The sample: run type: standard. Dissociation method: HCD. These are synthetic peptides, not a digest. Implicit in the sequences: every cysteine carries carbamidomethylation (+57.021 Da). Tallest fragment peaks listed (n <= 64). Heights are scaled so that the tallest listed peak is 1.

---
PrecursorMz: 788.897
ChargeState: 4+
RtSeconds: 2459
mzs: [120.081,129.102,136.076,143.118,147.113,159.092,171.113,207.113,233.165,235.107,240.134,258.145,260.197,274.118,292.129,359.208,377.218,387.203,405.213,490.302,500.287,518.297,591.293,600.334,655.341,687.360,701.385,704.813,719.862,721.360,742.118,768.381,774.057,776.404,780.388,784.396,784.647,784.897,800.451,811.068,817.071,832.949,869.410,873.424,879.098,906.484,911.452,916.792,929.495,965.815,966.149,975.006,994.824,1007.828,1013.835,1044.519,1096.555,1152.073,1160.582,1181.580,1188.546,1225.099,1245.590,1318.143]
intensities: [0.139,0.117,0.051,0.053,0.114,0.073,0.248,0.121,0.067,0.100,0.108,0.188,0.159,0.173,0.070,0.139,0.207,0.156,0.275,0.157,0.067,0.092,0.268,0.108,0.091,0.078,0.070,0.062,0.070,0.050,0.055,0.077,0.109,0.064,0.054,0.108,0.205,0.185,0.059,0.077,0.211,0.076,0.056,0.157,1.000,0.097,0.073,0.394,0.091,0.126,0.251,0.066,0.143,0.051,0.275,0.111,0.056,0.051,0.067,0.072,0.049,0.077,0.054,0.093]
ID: IGSFIWEQDQHFLIEKHDEVTPNEIK - 99%
Mods: none
Molecular formula: C144H214N36O44
Explained intensity: 86%
Residues whose order the peaks leave open: D9-Q10, P22-E24
Annotated peaks:
m/z 879.098: y21^3
m/z 916.792: y22^3
m/z 1013.835: y25^3
m/z 405.213: b4
m/z 591.293: y10^2
m/z 966.149: y23^3 iso1
m/z 171.113: b2
m/z 817.071: y20^3
m/z 377.218: a4
m/z 784.647: precursor-NH3^4
m/z 258.145: b3
m/z 784.897: precursor-NH3^4 iso1
m/z 274.118: internal-GSF-H2O
m/z 260.197: y2
m/z 490.302: a5
m/z 387.203: b4-H2O
m/z 994.824: y24^3
m/z 120.081: immonium F
m/z 965.815: y23^3
m/z 207.113: internal-SF-CO
m/z 129.102: y1-H2O
m/z 147.113: y1
m/z 1044.519: y9
m/z 774.057: y19^3
m/z 240.134: b3-H2O
m/z 600.334: y5
m/z 784.396: precursor-H2O^4
m/z 235.107: internal-SF
m/z 906.484: y15^2
m/z 1318.143: y21^2
m/z 518.297: b5
m/z 655.341: y11^2
m/z 929.495: y8
m/z 1225.099: y20^2
m/z 832.949: y14^2
m/z 159.092: immonium W
m/z 1181.580: y10
m/z 719.862: y12^2
m/z 292.129: internal-GSF
m/z 701.385: y6
m/z 500.287: b5-H2O
m/z 1160.582: y19^2
m/z 975.006: y16^2
m/z 776.404: y13^2
m/z 800.451: y7
m/z 1096.555: y18^2
m/z 143.118: a2
m/z 1152.073: y19-NH3^2